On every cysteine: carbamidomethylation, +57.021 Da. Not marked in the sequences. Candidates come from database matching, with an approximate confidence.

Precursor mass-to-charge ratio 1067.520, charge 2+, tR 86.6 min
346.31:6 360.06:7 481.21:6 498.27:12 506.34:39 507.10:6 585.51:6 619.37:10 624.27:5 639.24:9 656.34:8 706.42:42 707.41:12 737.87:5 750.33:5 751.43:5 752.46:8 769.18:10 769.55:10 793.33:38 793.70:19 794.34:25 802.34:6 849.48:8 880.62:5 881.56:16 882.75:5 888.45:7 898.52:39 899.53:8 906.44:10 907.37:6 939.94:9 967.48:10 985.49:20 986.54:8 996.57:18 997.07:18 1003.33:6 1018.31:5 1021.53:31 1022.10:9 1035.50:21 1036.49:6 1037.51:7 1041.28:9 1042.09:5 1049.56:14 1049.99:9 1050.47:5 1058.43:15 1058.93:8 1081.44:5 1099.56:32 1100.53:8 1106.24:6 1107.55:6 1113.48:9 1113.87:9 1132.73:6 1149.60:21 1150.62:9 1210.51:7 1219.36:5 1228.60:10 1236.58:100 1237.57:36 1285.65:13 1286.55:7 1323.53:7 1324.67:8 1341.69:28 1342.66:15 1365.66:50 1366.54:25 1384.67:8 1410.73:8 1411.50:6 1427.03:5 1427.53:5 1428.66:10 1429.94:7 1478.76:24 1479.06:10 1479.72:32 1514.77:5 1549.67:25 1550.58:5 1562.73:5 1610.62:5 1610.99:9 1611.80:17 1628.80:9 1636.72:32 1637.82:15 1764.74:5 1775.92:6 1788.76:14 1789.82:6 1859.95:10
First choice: AGQLQSALESQDLSSLCAQK
Estimated confidence: high
Alternatives: nothing close
Modifications: only the fixed ones; Chemical formula: C87H148N26O34S; Explained intensity: 65%; Backbone bonds with an ion: 15 of 19; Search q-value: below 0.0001; Measured neutral mass: 2133.025 Da
Matched peaks:
- 346.31: y3
- 506.34: y4
- 619.37: y5
- 706.42: y6
- 793.33: y7
- 906.44: y8
- 1021.53: y9
- 1149.60: y10
- 1236.58: y11
- 1365.66: y12
- 1478.76: y13
- 1549.67: y14
- 1636.72: y15
- 1764.74: y16
- 498.27: b5
- 656.34: b7
- 769.55: b8
- 898.52: b9
- 985.49: b10
- 1113.48: b11
- 1228.60: b12
- 1341.69: b13
- 1428.66: b14
- 1628.80: b16
- 1788.76: b17
- 1859.95: b18
- 888.45: y8-H2O
- 481.21: b5-NH3
- 639.24: b7-NH3
- 752.46: b8-NH3
- 880.62: b9-H2O
- 881.56: b9-NH3
- 967.48: b10-H2O
- 1210.51: b12-H2O
- 1324.67: b13-NH3
- 1410.73: b14-H2O
- 1611.80: b16-NH3
- 1058.43: parent-H2O^2+
- 707.41: y6 isotope
- 882.75: b9-NH3 isotope
- 899.53: b9 isotope
- 907.37: y8 isotope
- 986.54: b10 isotope
- 1150.62: y10 isotope
- 1237.57: y11 isotope
- 1342.66: b13 isotope
- 1366.54: y12 isotope
- 1550.58: y14 isotope
- 1637.82: y15 isotope
- 1789.82: b17 isotope

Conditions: The material is from Prymnesium parvum. Recorded for this sample: strain: 12B1; material: lyophilized cell pellet; extract: tryptic peptides (urea/SDS lysate). Enzyme used for proteolysis: trypsin. Fragmentation: CID; instrument: Orbitrap Fusion. Fragments were measured at unit resolution, so match them within 0.5 m/z.